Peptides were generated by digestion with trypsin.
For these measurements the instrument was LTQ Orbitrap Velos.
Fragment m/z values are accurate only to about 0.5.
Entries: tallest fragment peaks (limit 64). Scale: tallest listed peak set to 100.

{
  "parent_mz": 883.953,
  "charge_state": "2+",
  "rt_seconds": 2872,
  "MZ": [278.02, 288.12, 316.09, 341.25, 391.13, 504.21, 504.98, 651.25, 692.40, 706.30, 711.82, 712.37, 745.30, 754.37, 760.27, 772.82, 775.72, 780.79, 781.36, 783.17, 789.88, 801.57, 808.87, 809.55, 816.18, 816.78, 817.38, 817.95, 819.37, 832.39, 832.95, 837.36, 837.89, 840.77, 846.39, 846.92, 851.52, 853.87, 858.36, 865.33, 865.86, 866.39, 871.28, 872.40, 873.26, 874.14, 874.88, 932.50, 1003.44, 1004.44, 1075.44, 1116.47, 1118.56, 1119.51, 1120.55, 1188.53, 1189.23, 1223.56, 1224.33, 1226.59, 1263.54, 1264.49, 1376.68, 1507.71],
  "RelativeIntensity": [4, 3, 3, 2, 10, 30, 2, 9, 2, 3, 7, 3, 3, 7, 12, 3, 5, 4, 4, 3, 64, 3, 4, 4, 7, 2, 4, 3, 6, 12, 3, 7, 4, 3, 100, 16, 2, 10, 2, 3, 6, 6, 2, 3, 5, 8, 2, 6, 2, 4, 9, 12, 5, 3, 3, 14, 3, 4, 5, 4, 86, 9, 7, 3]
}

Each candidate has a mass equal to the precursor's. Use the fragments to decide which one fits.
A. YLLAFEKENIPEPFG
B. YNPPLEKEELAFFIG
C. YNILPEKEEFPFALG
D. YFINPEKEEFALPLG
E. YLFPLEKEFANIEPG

Best fit: C
Matched ions (b and y): 3 for A, 4 for B, 14 for C, 3 for D and 2 for E.

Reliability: very strong, 99%
Identified fragments: 846.39 b(14)²⁺; 1263.54 y(11); 789.88 b(13)²⁺; 504.21 y(5) or b(4); 1116.47 b(9); 391.13 b(3); 651.25 y(6); 1264.49 y(11) M+1; 1376.68 y(12); 278.02 b(2); 712.37 b(6)-H2O; 1507.71 b(12); 874.88 prec-H2O²⁺; 858.36 b(7)